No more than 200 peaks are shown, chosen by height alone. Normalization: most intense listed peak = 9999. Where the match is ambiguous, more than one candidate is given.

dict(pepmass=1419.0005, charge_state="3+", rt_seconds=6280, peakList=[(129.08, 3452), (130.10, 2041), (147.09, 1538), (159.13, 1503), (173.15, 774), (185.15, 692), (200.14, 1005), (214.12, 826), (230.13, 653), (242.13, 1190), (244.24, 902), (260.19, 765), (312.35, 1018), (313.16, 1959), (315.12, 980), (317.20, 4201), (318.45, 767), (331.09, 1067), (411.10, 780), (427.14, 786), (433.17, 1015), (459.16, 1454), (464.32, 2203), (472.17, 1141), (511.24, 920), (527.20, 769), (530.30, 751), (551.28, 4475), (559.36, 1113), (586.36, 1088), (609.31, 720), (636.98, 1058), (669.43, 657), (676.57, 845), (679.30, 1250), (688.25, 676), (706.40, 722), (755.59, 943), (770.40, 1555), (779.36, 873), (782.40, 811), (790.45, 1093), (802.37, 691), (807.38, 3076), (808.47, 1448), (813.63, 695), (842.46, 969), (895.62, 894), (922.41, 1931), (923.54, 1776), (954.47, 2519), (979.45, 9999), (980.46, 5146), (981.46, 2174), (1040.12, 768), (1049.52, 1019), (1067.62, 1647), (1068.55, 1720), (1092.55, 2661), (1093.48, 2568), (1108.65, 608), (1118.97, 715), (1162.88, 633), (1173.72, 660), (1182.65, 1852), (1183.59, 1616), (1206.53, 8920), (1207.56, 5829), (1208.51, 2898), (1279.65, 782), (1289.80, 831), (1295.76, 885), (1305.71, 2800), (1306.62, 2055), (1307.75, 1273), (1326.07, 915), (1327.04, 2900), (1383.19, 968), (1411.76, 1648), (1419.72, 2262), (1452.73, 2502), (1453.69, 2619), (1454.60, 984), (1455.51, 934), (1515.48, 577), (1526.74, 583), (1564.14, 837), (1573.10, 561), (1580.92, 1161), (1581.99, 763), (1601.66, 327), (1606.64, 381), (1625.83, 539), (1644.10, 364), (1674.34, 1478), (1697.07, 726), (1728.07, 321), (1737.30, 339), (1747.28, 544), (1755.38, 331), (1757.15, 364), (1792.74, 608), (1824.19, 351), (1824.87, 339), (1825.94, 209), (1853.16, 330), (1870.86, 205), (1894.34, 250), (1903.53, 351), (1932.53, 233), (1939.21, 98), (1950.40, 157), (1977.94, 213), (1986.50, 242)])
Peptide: TASAKPDVALLDTQDVENMSDDDGWQFVNLGDQQSFGIK
Confidence in the match: secure, 99%
Other contenders: none close
Molecular formula: C183H280N48O67S; Theoretical neutral mass: 4253.9699 Da; Precursor error: +2.3 ppm; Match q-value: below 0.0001; Taxon: Homo sapiens; Neutral mass: 4253.980 Da; Order taken from the database: T1-A2, S3-A4, P6-D7, A9-L10, T13-Q14, E17-W25, G37-I38
Peaks accounted for: y1 = 147.09, y3 = 317.20, y4 = 464.32, y5 = 551.28, y6 = 679.30, y7 = 807.38, y8 = 922.41, y9 = 979.45, y10 = 1092.55, y11 = 1206.53, y12 = 1305.71, y13 = 1452.73, y14 = 1580.92, y32^2 = 1792.74, b2 = 173.15, b4 = 331.09, b5 = 459.16, b5^2 = 230.13, b8 = 770.40, b10 = 954.47, b11 = 1067.62, b12 = 1182.65, b14 = 1411.76, b14^2 = 706.40, b15 = 1526.74, b16 = 1625.83, b16^2 = 813.63, y1-H2O = 129.08, b4-H2O = 313.16, b11-H2O = 1049.52, b3-H2O or y2-H2O = 242.13, immonium W = 159.13, y7+i = 808.47, y9+i = 980.46, b12+i = 1183.59, y11+i = 1207.56, y12+i = 1306.62, y13+i = 1453.69, y14+i = 1581.99

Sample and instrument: The sample material stems from Homo sapiens. The study asks whether the two splice isoforms of CDC42, the ubiquitous (CDC42u) and the brain isoform (CDC42b), bind different partners. GFP-tagged constitutively active forms of each isoform, and a GFP-only control, were expressed in HEK cells and pulled down with GFP-Trap beads. Co-precipitated proteins were identified by LC-MS/MS with 4 replicates per condition. Experimental condition: strain: HEK; material: cell lysate; extract: GFP-Trap immunoprecipitation, on-bead trypsin/LysC digest; time: 2 days after transfection. Enzymatic digestion was performed using trypsin. Run on Orbitrap Fusion, fragmented with HCD. The fragment scans are low resolution (about ±0.5 m/z).